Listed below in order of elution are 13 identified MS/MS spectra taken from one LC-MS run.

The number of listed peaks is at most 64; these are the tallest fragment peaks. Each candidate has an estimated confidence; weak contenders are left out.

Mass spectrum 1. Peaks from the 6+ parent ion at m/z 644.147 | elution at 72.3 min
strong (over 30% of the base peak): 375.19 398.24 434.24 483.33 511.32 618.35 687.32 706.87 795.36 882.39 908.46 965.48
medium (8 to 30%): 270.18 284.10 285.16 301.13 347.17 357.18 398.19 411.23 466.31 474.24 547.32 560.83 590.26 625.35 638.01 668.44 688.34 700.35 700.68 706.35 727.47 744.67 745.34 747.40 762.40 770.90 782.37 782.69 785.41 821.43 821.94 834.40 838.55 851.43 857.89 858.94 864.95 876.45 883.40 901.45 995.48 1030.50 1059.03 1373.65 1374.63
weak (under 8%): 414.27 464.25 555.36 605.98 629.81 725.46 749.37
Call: FGSSISGSHVAIDDIEGAWNSSTQYEGGNKGHRPAVK isolated at M+1
Estimated probability: 0.90
Bond coverage: 12 of 36
Protein's organism: Escherichia coli
Neutral mass: 3858.838 Da (M+1 peak)
Order not shown by the fragments: F1-A11, I12-D13, I15-W19, G27-R33, P34-K37
Fragment matches: 375.19 SSIS internal | 414.27 y4+ | 474.24 b5-H2O+ | 560.83 y11++ | 605.98 y17+++ | 625.35 y12++ | 629.81 b13++ | 687.32 b14++ | 706.87 y13++ | 762.40 y14-NH3++ | 770.90 y14++ | 821.43 y15++ | 864.95 y16++ | 908.46 y17++ | 965.48 y18++ | 1030.50 b11+ | 1373.65 b14+

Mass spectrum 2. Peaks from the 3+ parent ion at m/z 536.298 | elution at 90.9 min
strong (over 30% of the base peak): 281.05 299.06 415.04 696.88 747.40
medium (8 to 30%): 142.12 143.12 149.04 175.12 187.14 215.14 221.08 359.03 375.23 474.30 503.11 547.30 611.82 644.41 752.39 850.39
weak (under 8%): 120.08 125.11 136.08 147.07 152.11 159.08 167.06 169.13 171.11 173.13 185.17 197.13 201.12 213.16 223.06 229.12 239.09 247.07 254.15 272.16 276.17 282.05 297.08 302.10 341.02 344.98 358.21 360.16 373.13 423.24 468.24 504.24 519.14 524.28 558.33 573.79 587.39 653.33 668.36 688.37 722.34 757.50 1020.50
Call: LTGLEGEQLGIVSLR plus a sodium ion in place of a proton (+21.982 Da), site not determined
Estimated probability: 0.90
Protein's organism: Escherichia coli
Neutral mass: 1605.872 Da
Fragment matches: 143.12 GL-CO internal | 159.08 TG internal | 171.11 GL internal | 173.13 SL-CO internal | 175.12 y1+ | 185.17 IV-CO internal | 187.14 a2+ | 197.13 b2-H2O+ | 201.12 SL internal | 213.16 IV internal | 215.14 b2+ | 254.15 b3-H2O+ | 272.16 b3+ | 358.21 y3-NH3+ | 375.23 y3+ | 474.30 y4+ | 547.30 y10++ | 587.39 y5+ | 611.82 y11++ | 644.41 y6+ | 668.36 y12++ | 688.37 y13-NH3++ | 696.88 y13++ | 747.40 y14++ | 757.50 y7+ | 850.39 b8+ | 1020.50 b10+

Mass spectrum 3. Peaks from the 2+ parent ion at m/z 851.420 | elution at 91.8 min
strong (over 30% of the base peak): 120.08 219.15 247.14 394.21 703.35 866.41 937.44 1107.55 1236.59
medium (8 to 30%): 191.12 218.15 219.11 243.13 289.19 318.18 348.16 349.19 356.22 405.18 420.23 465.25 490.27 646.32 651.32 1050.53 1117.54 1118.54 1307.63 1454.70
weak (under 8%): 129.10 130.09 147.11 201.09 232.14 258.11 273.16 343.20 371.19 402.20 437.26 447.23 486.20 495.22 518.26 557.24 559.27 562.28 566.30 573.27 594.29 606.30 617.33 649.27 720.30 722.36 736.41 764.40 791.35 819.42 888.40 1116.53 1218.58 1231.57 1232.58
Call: FVFAEGIAYGPEMAAK isolated at M+1
Estimated probability: 0.99
Bond coverage: 13 of 15
Protein's organism: Escherichia coli
Neutral mass: 1700.825 Da (M+1 peak)
Order not shown by the fragments: F1-V2, P11-E12
Fragment matches: 120.08 imm(F) | 129.10 y1-H2O+ | 130.09 y1-NH3+ | 147.11 y1+ | 191.12 FA-CO internal | 201.09 AE internal | 218.15 y2+ | 219.11 FA internal | 219.15 a2+ | 247.14 b2+ | 258.11 AEG internal | 289.19 y3+ | 318.18 VFA internal | 348.16 FAE internal | 371.19 AEGI internal | 394.21 b3+ | 405.18 FAEG internal | 420.23 y4+ | 437.26 a4+ | 465.25 b4+ | 594.29 b5+ | 646.32 y6+ | 651.32 b6+ | 703.35 y7+ | 736.41 a7+ | 764.40 b7+ | 866.41 y8+ | 937.44 y9+ | 1050.53 y10+ | 1107.55 y11+ | 1218.58 y12-H2O+ | 1236.59 y12+ | 1307.63 y13+ | 1454.70 y14+

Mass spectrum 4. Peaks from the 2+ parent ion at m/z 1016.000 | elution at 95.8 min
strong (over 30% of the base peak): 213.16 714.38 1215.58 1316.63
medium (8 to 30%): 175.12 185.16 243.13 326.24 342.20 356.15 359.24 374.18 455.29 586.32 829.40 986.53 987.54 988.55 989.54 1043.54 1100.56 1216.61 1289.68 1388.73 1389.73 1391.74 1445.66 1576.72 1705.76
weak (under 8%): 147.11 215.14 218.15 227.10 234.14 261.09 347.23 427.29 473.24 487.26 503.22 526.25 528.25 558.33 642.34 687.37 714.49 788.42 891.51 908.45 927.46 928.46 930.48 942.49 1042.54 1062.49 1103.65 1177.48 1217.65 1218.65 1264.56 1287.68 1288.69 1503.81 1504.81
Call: LVIEMETN(deam)GTIDPEEAIR
Estimated probability: 0.99
Bond coverage: 13 of 17
Protein's organism: Escherichia coli
Neutral mass: 2029.985 Da
Order not shown by the fragments: L1-V2, P13-E15, A16-I17
Fragment matches: 175.12 y1+ | 185.16 a2+ | 213.16 b2+ | 215.14 TI internal | 227.10 PE internal | 243.13 IE internal | 261.09 EM internal | 326.24 b3+ | 342.20 VIE internal | 356.15 PEE internal | 359.24 y3+ | 374.18 IEM internal | 427.29 a4+ | 455.29 b4+ | 473.24 VIEM internal | 503.22 IEME internal | 558.33 a5+ | 586.32 b5+ | 714.38 y6+ | 829.40 y7+ | 942.49 y8+ | 1043.54 y9+ | 1100.56 y10+ | 1215.58 y11+ | 1316.63 y12+ | 1445.66 y13+ | 1576.72 y14+ | 1705.76 y15+

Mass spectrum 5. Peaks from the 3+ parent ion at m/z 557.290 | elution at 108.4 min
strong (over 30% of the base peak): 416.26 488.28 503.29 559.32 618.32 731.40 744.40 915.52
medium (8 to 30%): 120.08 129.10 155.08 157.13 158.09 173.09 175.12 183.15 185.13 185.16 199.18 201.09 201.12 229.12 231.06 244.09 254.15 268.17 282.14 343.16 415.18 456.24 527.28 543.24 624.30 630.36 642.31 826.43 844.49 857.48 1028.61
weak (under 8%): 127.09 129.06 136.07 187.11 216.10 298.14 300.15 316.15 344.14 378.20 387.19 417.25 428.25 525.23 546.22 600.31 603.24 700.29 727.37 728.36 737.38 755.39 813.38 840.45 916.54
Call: N(deam)DIAMGPLINAAALER
Estimated probability: 0.98
Bond coverage: 13 of 15
Protein's organism: Escherichia coli
Neutral mass: 1668.848 Da
Order not shown by the fragments: N1-D2, L14-E15
Fragment matches: 158.09 y1-NH3+ | 175.12 y1+ | 231.06 b2+ | 268.17 GPL internal | 300.15 DIA internal | 316.15 a3+ | 344.14 b3+ | 387.19 a4+ | 415.18 b4+ | 417.25 y3+ | 488.28 y4+ | 546.22 b5+ | 559.32 y5+ | 603.24 b6+ | 630.36 y6+ | 700.29 b7+ | 727.37 y7-NH3+ | 744.40 y7+ | 813.38 b8+ | 840.45 y8-NH3+ | 857.48 y8+

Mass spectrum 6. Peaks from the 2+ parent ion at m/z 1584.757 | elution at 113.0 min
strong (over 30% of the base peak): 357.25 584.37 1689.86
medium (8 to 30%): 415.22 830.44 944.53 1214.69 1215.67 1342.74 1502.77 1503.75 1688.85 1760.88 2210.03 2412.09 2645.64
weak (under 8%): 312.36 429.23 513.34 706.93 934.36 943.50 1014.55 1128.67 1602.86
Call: VVSEITESN(deam)GSSSMASVC(cam)GASLALMDAGVPIK
Estimated probability: 0.90
Bond coverage: 10 of 31
Protein's organism: Escherichia coli
Neutral mass: 3167.499 Da
Order not shown by the fragments: V1-E4, I5-A15, S16-V17, G19-A20, S21-L22, A23-L24, M25-D26, G28-V29, P30-K32
Fragment matches: 357.25 y3+ | 415.22 b4+ | 429.23 VSEI internal | 513.34 y5+ | 584.37 y6+ | 830.44 y8+ | 1014.55 y10+ | 1214.69 y12+ | 1342.74 y14+ | 1502.77 y15+ | 1688.85 y17+

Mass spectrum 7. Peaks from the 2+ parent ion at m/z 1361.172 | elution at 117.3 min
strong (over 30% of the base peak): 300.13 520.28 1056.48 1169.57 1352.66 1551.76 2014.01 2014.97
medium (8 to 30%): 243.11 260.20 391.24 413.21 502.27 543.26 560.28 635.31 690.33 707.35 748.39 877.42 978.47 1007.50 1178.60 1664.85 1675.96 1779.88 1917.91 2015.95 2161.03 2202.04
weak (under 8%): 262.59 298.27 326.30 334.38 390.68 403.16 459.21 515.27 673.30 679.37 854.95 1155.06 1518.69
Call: NQGLFFPHDLPEFSLTEIDEMLK isolated at M+1
Estimated probability: 0.99
Bond coverage: 16 of 22
Protein's organism: Escherichia coli
Neutral mass: 2720.329 Da (M+1 peak)
Order not shown by the fragments: N1-Q2, P7-H8, P11-F13, S14-L15, L22-K23
Fragment matches: 243.11 b2+ | 260.20 y2+ | 300.13 b3+ | 391.24 y3+ | 413.21 b4+ | 459.21 TEID internal | 502.27 y4-H2O+ | 520.28 y4+ | 543.26 b5-NH3+ | 560.28 b5+ | 635.31 y5+ | 690.33 b6-NH3+ | 707.35 b6+ | 748.39 y6+ | 877.42 y7+ | 978.47 y8+ | 1007.50 y17++ | 1056.48 b9+ | 1169.57 b10+ | 1178.60 y10+ | 1551.76 y13+ | 1664.85 y14+ | 1779.88 y15+ | 2014.01 y17+ | 2161.03 y18+

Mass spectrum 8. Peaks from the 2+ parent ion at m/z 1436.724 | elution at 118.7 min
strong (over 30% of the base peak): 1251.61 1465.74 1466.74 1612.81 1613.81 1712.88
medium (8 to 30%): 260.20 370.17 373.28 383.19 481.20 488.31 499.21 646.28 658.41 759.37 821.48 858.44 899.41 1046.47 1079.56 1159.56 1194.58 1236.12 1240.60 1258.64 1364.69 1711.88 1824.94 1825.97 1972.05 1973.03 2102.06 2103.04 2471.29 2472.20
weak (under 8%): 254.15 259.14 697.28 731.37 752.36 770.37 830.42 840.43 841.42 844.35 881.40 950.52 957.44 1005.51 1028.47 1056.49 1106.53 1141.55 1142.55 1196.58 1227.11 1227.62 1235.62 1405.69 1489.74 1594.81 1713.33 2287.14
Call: LASEPSGQEFLVFTLGDEEYGIDILK isolated at M+2
Estimated probability: 0.99
Bond coverage: 17 of 25
Protein's organism: Escherichia coli
Neutral mass: 2871.433 Da (M+2 peak)
Order not shown by the fragments: L1-E4, P5-Q8, G21-I22, L25-K26
Fragment matches: 254.15 b3-H2O+ | 260.20 y2+ | 370.17 PSGQ internal | 373.28 y3+ | 383.19 b4-H2O+ | 488.31 y4+ | 499.21 PSGQE internal | 646.28 PSGQEF internal | 658.41 y6+ | 752.36 b8-H2O+ | 770.37 b8+ | 821.48 y7+ | 881.40 b9-H2O+ | 899.41 b9+ | 950.52 y8+ | 1028.47 b10-H2O+ | 1046.47 b10+ | 1079.56 y9+ | 1141.55 b11-H2O+ | 1142.55 b11-NH3+ | 1159.56 b11+ | 1194.58 y10+ | 1227.11 y22-NH3++ | 1227.62 y22-NH3++ isotope | 1235.62 y22++ | 1236.12 y22++ isotope | 1240.60 b12-H2O+ | 1251.61 y11+ | 1258.64 b12+ | 1364.69 y12+ | 1405.69 b13+ | 1465.74 y13+ | 1466.74 y13+ isotope | 1489.74 b14-NH3+ | 1594.81 y14-H2O+ | 1612.81 y14+ | 1613.81 y14+ isotope | 1711.88 y15+ | 1712.88 y15+ isotope | 1824.94 y16+ | 1972.05 y17+

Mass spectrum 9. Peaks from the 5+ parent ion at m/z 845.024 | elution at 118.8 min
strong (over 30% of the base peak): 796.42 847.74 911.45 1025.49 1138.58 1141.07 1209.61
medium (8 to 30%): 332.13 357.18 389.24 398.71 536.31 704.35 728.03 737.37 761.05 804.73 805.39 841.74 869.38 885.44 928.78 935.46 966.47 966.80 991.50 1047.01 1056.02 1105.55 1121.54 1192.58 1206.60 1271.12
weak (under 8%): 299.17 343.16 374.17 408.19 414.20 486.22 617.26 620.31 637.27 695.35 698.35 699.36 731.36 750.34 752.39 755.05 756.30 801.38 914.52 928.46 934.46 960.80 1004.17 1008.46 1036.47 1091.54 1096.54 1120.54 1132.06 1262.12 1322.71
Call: ETC(cam)HEVLKELGTKDDLLEVAMELENIALNDPYFIEK isolated at M+2
Estimated probability: 0.98
Bond coverage: 19 of 35
Protein's organism: Escherichia coli
Neutral mass: 4220.084 Da (M+2 peak)
Order not shown by the fragments: E1-V6, K8-L10, G11-L17, P31-Y32, I34-K36
Fragment matches: 299.17 NIA internal | 332.13 AME internal | 343.16 LND internal | 357.18 LEN internal | 374.17 MEL internal | 389.24 y3+ | 398.71 y6++ | 408.19 PYF internal | 414.20 ALND internal | 486.22 ELEN internal | 536.31 y4+ | 620.31 b10++ | 704.35 b18+++ | 737.37 b19+++ | 756.30 b6+ | 761.05 b20+++ | 796.42 y6+ | 804.73 b21+++ | 847.74 b22+++ | 869.38 b7+ | 885.44 b23+++ | 911.45 y7+ | 928.46 b24+++ | 966.47 b25+++ | 966.80 b25+++ isotope | 991.50 b17++ | 1004.17 b26+++ | 1008.46 y8-NH3+ | 1025.49 y8+ | 1047.01 b18-H2O++ | 1056.02 b18++ | 1096.54 b19-H2O++ | 1105.55 b19++ | 1121.54 y9-NH3+ | 1132.06 b20-H2O++ | 1138.58 y9+ | 1141.07 b20++ | 1192.58 y10-NH3+ | 1206.60 b21++ | 1209.61 y10+ | 1262.12 b22-H2O++ | 1271.12 b22++ | 1322.71 y11+

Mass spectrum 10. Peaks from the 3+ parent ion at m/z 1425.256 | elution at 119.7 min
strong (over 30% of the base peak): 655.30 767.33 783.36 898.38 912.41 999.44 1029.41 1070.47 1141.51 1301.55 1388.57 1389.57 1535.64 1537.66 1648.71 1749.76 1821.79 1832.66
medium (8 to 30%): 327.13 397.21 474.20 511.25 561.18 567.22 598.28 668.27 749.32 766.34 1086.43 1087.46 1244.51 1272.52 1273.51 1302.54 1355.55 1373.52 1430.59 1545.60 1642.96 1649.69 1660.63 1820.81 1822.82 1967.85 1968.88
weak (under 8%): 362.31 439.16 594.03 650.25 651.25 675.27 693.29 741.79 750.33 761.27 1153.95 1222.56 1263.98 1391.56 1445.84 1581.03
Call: DGEHQTVMMGWTGDN(deam)GDPDNFFATLFSC(cam)AASEQGSNYSK isolated at M+1
Estimated probability: 0.85
Bond coverage: 28 of 38
Protein's organism: Escherichia coli
Neutral mass: 4272.746 Da (M+1 peak)
Order not shown by the fragments: D1-H4, T12-G13, G16-D17, P18-F21, Y37-K39
Fragment matches: 327.13 PDN internal | 397.21 y3+ | 439.16 b4+ | 474.20 PDNF internal | 511.25 y4+ | 567.22 b5+ | 598.28 y5+ | 650.25 b6-H2O+ | 651.25 b6-H2O+ isotope | 655.30 y6+ | 668.27 b6+ | 749.32 b7-H2O+ | 766.34 y7-NH3+ | 767.33 b7+ | 783.36 y7+ | 898.38 b8+ | 912.41 y8+ | 999.44 y9+ | 1029.41 b9+ | 1070.47 y10+ | 1086.43 b10+ | 1141.51 y11+ | 1244.51 a11+ | 1272.52 b11+ | 1301.55 y12+ | 1355.55 b12-H2O+ | 1388.57 y13+ | 1389.57 y13+ isotope | 1430.59 b13+ | 1535.64 y14+ | 1545.60 b14+ | 1648.71 y15+ | 1660.63 b15+ | 1749.76 y16+ | 1820.81 y17+ | 1832.66 b17+ | 1967.85 y18+

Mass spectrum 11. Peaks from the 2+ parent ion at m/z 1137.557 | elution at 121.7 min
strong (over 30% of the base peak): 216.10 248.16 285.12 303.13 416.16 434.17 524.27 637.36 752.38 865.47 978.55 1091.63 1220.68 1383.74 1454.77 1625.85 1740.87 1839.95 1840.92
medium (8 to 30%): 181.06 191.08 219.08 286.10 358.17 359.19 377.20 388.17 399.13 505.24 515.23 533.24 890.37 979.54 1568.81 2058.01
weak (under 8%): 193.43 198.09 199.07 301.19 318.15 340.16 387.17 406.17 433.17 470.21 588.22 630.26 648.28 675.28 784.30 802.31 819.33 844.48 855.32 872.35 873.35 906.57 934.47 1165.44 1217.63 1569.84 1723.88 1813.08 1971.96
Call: SQSMVDGNAYELLLDLFETK isolated at M+1
Estimated probability: 0.99
Bond coverage: 17 of 19
Protein's organism: Escherichia coli
Neutral mass: 2273.099 Da (M+1 peak)
Order not shown by the fragments: S1-Q2, T19-K20
Fragment matches: 191.08 SM-CO internal | 198.09 b2-H2O+ | 199.07 b2-NH3+ | 216.10 b2+ | 219.08 SM internal | 248.16 y2+ | 285.12 b3-H2O+ | 286.10 b3-NH3+ | 303.13 b3+ | 318.15 SMV internal | 359.19 y3-H2O+ | 377.20 y3+ | 406.17 a4+ | 416.16 b4-H2O+ | 433.17 SMVD internal | 434.17 b4+ | 515.23 b5-H2O+ | 524.27 y4+ | 533.24 b5+ | 630.26 b6-H2O+ | 637.36 y5+ | 752.38 y6+ | 802.31 b8-NH3+ | 819.33 b8+ | 865.47 y7+ | 872.35 b9-H2O+ | 873.35 b9-NH3+ | 890.37 b9+ | 978.55 y8+ | 1091.63 y9+ | 1165.44 b11-NH3+ | 1220.68 y10+ | 1383.74 y11+ | 1454.77 y12+ | 1568.81 y13+ | 1625.85 y14+ | 1740.87 y15+ | 1839.95 y16+ | 2058.01 y18+

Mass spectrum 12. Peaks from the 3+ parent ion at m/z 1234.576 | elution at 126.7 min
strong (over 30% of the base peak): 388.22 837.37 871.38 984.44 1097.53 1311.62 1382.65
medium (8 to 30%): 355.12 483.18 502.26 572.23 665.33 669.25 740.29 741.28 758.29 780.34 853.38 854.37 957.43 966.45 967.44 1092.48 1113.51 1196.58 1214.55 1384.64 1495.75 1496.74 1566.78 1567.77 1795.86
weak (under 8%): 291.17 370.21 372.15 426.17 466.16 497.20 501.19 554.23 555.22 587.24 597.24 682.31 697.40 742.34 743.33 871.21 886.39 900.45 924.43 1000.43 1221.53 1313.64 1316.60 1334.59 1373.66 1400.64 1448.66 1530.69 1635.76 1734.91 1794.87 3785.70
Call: EDQQADAILETWFAGTEGGNAIADVLFGDYNPSGK isolated at M+2
Estimated probability: 0.98
Bond coverage: 21 of 34
Protein's organism: Escherichia coli
Neutral mass: 3700.706 Da (M+2 peak)
Order not shown by the fragments: E1-Q4, D6-A7, L9-E10, F13-E17, G18-N20, S33-K35
Fragment matches: 291.17 y3+ | 355.12 b3-H2O+ | 370.21 y4-H2O+ | 372.15 DQQ internal | 388.22 y4+ | 483.18 b4-H2O+ | 501.19 b4+ | 502.26 y5+ | 554.23 b5-H2O+ | 572.23 b5+ | 665.33 y6+ | 669.25 b6-H2O+ | 740.29 b7-H2O+ | 741.28 b7-NH3+ | 758.29 b7+ | 780.34 y7+ | 837.37 y8+ | 853.38 b8-H2O+ | 854.37 b8-NH3+ | 871.38 b8+ | 966.45 b9-H2O+ | 967.44 b9-NH3+ | 984.44 y9+ | 1097.53 y10+ | 1113.51 b10+ | 1196.58 y11+ | 1214.55 b11+ | 1311.62 y12+ | 1382.65 y13+ | 1400.64 b12+ | 1495.75 y14+ | 1530.69 b13-NH3+ | 1566.78 y15+ | 1794.87 y18+ | 1795.86 y18+ isotope

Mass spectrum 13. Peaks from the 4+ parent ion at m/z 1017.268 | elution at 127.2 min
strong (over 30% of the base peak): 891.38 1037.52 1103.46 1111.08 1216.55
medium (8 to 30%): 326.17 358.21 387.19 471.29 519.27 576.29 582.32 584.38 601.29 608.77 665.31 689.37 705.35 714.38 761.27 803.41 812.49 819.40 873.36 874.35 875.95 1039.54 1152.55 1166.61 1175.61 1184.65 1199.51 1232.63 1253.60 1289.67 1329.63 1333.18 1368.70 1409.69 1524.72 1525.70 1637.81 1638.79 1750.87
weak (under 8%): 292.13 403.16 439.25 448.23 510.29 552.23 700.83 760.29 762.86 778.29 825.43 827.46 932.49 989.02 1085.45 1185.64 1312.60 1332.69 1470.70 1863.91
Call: QYQENDLPDLIASLDQPFLLILDGVTDPHNLGAC(cam)LR isolated at M+2
Estimated probability: 0.95
Bond coverage: 23 of 35
Protein's organism: Escherichia coli
Neutral mass: 4065.043 Da (M+2 peak)
Order not shown by the fragments: Q1-Y2, Q3-D6, P8-D9, S13-L14, D15-Q16, P17-F18, G24-V25, P28-H29, C34-R36
Fragment matches: 292.13 b2+ | 326.17 DLP internal | 358.21 PFL internal | 387.19 ASLD internal | 403.16 b3-NH3+ | 439.25 LPDL internal | 448.23 y3+ | 471.29 PFLL internal | 510.29 PDLIA internal | 519.27 y4+ | 576.29 y5+ | 584.38 PFLLI internal | 689.37 y6+ | 705.35 y13++ | 760.29 b6-H2O+ | 761.27 b6-NH3+ | 762.86 y14++ | 778.29 b6+ | 803.41 y7+ | 819.40 y15++ | 873.36 b7-H2O+ | 874.35 b7-NH3+ | 875.95 y16++ | 891.38 b7+ | 932.49 y17++ | 989.02 y18++ | 1037.52 y9+ | 1085.45 b9-H2O+ | 1103.46 b9+ | 1111.08 y20++ | 1152.55 y10+ | 1166.61 y21-NH3++ | 1199.51 b10-NH3+ | 1216.55 b10+ | 1232.63 y22++ | 1253.60 y11+ | 1312.60 b11-NH3+ | 1329.63 b11+ | 1332.69 y24++ | 1333.18 y24++ isotope | 1409.69 y13+ | 1524.72 y14+ | 1637.81 y15+ | 1750.87 y16+

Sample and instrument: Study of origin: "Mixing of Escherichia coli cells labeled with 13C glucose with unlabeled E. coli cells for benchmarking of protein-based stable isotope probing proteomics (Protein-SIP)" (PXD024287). This sample is of Escherichia coli origin. Benchmark for protein-based stable isotope probing (Protein-SIP) algorithms. Escherichia coli was grown to near-complete labeling on M9 glucose in which 1% or 10% of the glucose was single-carbon (13C2) or fully labeled (13C1-6) 13C glucose, in triplicate cultures. Labeled cells were then mixed with unlabeled cells at fixed ratios (50% to 99% unlabeled) to test quantification of partial labeling. The sample: strain: K-12; material: cell pellet; medium: M9 minimal medium with glucose. Digested with trypsin. Which instrument and fragmentation? Q Exactive Plus and HCD.